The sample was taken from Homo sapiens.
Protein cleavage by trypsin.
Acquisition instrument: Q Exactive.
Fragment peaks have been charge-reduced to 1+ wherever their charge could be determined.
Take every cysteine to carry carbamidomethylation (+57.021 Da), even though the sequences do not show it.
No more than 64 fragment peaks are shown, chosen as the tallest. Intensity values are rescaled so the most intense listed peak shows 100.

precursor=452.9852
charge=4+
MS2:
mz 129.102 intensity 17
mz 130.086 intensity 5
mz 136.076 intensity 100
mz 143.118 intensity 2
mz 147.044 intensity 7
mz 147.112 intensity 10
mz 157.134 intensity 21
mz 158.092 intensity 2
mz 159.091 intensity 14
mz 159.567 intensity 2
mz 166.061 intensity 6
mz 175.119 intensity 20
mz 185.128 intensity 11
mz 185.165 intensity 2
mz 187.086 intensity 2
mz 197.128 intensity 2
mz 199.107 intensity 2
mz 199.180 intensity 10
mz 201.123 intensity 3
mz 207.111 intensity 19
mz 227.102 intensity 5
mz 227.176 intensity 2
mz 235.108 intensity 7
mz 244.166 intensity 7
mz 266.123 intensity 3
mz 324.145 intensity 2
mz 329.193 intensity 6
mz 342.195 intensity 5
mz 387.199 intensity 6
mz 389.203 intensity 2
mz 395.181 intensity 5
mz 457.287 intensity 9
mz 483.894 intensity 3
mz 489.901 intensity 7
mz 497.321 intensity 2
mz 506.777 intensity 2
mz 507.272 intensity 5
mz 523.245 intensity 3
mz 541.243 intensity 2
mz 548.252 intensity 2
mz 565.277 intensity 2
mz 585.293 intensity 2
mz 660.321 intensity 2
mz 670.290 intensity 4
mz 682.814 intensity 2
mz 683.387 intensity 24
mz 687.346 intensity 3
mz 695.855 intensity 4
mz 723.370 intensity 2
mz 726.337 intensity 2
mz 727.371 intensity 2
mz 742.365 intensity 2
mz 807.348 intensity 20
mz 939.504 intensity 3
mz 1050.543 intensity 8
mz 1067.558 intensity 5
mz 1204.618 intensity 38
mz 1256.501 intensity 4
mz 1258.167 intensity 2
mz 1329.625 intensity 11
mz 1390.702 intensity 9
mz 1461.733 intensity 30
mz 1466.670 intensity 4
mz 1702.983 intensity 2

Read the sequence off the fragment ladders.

The neutral mass of the precursor (m/z 452.9852, 4+) is 1807.912 Da.

y ions read from the C-terminal end; the starting point is water plus a proton (19.018):
y1 175.119: +156.101 = R
y3 329.193: +154.074 = a gap that fits G + P (order open)
y4 457.287: +128.094 = K
y6 683.387: +226.100 = a gap that fits E + P (order open)
y8 939.504: +256.117 = maybe Q + Q
y9 1067.558: +128.054 = Q
y10 1204.618: +137.060 = H
y11 1390.702: +186.084 = W
y12 1461.733: +71.031 = A
End of the y ladder to MH+: 347.19 = a gap (residues unknown)

b series, N-terminal end first, starting from the mass of a proton (1.007):
b2 235.108: +234.101 = a gap that fits A + Y, or F + S, or H + P (order open)
b? 742.365: +507.257 = a gap (residues unknown)

Joining the ladders at b 235.108 and y 1461.733: 113.09 = L/I

From these steps alone: <gap 234.101>LAWHQ<gap 256.117><gap 226.100>K<gap 154.074>R. Leu and Ile weigh the same, so both are written L.

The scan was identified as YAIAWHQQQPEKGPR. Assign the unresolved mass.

YA accounts for the 234.101 gap (calc. 234.100).
QQ accounts for the 256.117 gap (calc. 256.117).
PE accounts for the 226.100 gap (calc. 226.095).
GP accounts for the 154.074 gap (calc. 154.074).
Total: 1807.912 Da calculated, 1807.912 Da from the precursor.

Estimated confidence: 0.99
Annotation: 136.076 = imm(Y); 157.134 = int(AI-CO); 158.092 = y1-NH3; 159.091 = imm(W); 175.119 = y1; 185.128 = int(AI); 199.107 = int(PE-CO); 207.111 = a2; 227.102 = int(PE); 235.108 = b2; 266.123 = int(HQ); 324.145 = int(WH); 329.193 = y3; 342.195 = y6++; 395.181 = int(AWH); 457.287 = y4; 683.387 = y6; 687.346 = y11-NH3++; 695.855 = y11++; 742.365 = b6; 939.504 = y8; 1067.558 = y9; 1204.618 = y10; 1390.702 = y11; 1461.733 = y12